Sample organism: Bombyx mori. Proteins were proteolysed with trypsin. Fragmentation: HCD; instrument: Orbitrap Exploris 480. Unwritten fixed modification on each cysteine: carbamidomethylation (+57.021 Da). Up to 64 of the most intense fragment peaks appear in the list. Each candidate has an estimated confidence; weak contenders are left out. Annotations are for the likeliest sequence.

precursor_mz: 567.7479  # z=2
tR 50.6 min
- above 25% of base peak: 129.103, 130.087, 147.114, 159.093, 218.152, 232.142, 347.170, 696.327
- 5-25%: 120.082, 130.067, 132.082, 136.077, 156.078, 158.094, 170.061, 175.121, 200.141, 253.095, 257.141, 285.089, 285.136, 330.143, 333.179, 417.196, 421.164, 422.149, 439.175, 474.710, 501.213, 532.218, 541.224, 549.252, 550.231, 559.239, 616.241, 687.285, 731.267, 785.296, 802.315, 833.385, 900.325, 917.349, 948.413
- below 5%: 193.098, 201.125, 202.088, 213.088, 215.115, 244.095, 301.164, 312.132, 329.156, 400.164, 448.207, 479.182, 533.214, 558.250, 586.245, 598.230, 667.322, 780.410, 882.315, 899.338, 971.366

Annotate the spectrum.
y1 +K = 147.114; y2 +A = 218.152; y3 +D = 333.179; y4 +D = 448.207; y5 +T = 549.252; y6 +F = 696.327; y7 +H = 833.385; y7(2+) = 417.196; y8 +D = 948.413; y8(2+) = 474.710; b3 +WDH = 439.175; b4 +F = 586.245; b6 +TD = 802.315; b7 +D = 917.349; y1-H2O = 129.103; y1-NH3 = 130.087; y2-H2O = 200.141; y2-NH3 = 201.125; b3-H2O = 421.164; b7-H2O = 899.338; a4 = 558.250; parent-NH3(2+) = 559.239; int(DH) = 253.095; int(HF-CO) = 257.141; int(HF) = 285.136; int(DHF) = 400.164; int(FTDD) = 479.182; int(DHFT) = 501.213; immonium F = 120.082; immonium W = 159.093

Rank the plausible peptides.
WDHFTDDAK [0.99]